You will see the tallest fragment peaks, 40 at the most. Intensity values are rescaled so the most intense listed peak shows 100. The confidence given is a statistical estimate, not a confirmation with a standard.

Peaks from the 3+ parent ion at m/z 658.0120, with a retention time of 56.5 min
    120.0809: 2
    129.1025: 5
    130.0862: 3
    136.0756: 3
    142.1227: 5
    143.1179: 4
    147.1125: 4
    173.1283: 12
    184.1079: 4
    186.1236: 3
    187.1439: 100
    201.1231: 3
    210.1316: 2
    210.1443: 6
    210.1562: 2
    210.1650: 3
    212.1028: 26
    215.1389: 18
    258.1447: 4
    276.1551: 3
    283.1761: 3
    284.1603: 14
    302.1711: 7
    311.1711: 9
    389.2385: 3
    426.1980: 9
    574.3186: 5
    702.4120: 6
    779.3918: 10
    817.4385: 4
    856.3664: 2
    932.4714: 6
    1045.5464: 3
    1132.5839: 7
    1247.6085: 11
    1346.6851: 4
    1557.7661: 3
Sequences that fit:
1. TISLPNVDSIDDKGQLEK	99%
Modifications: none
Molecular formula: C84H142N22O32
Monoisotopic mass: 1971.0161 Da
Mass error: -1.0 ppm
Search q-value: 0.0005
Assignments: 147.1125 (y1); 276.1551 (y2); 389.2385 (y3); 574.3186 (y5); 702.4120 (y6); 817.4385 (y7); 932.4714 (y8); 1045.5464 (y9); 1132.5839 (y10); 1247.6085 (y11); 1346.6851 (y12); 1557.7661 (y14); 779.3918 (y14^2); 215.1389 (b2); 302.1711 (b3); 129.1025 (y1-18); 130.0862 (y1-17); 258.1447 (y2-18); 284.1603 (b3-18); 187.1439 (a2); 173.1283 (int. IS-28); 184.1079 (int. PN-28); 186.1236 (int. KG); 201.1231 (int. IS); 212.1028 (int. PN); 311.1711 (int. PNV); 426.1980 (int. PNVD)

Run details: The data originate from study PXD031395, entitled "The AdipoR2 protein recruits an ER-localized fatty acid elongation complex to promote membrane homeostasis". Species in the dataset: Caenorhabditis elegans and Homo sapiens. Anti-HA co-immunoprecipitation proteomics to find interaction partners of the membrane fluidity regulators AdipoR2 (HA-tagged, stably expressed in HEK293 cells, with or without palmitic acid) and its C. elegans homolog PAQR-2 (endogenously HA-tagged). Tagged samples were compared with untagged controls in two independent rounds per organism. Anti-HA immunoprecipitation, glycine elution; FASP (worms) or S-Trap (HEK293) trypsin digestion, C18 desalting; nanoLC C18 reversed-phase, data-dependent acquisition on Q Exactive HF (HCD) or Orbitrap Fusion (CID, ion trap); Proteome Discoverer/Mascot search. The sample: material: whole worms; genotype: HA::PAQR-2 (endogenous tag); extract: anti-HA immunoprecipitate; method: Q Exactive HF, HCD. The protease here was trypsin. Fragmentation: HCD.